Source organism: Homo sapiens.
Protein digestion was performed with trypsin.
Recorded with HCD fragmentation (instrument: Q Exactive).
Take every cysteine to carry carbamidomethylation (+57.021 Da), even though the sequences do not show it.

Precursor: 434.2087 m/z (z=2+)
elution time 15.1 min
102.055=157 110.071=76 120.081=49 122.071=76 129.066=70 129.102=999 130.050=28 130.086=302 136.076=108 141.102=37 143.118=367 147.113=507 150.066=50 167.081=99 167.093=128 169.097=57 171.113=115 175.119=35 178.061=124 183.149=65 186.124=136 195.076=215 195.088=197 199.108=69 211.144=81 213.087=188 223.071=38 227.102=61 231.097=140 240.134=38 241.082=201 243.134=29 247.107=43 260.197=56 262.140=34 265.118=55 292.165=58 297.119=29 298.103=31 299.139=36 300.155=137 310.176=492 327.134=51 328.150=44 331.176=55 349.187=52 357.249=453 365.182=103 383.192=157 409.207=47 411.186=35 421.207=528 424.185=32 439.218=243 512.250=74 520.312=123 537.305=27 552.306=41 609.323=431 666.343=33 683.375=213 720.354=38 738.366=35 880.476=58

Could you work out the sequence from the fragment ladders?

The 2+ precursor at m/z 434.2087 corresponds to a neutral mass of 866.403 Da.

y ions in order from the C-terminus, measured from water plus a proton (19.018):
y1 147.113: +128.095 = K
y2 310.176: +163.063 = Y
y3 439.218: +129.042 = E
y4 552.306: +113.088 = L/I
y5 609.323: +57.017 = G
y6 738.366: +129.043 = E
From the end of the y ladder to the whole peptide (MH+): 129.04 = E

The matched peptide reads EEGIEYK and has a calculated mass of 866.402 Da. Telling L from I takes more than these masses.

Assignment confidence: secure
Labelled peaks: a1 at 102.055; y1-H2O at 129.102; y1-NH3 at 130.086; imm. Y at 136.076; y1 at 147.113; a2 at 231.097; b2-H2O at 241.082; y2-H2O at 292.165; b3-H2O at 298.103; int EGI at 300.155; y2 at 310.176; b4-H2O at 411.186; y3-H2O at 421.207; y3 at 439.218; y4 at 552.306; y5 at 609.323; y6-H2O at 720.354; y6 at 738.366
Probable co-eluting peptide: GKYYPLK (2+, m/z 434.75): b2 at 186.124; y2 at 260.197; b3 at 349.187; y3 at 357.249; b4 at 512.250; y4 at 520.312; y5 at 683.375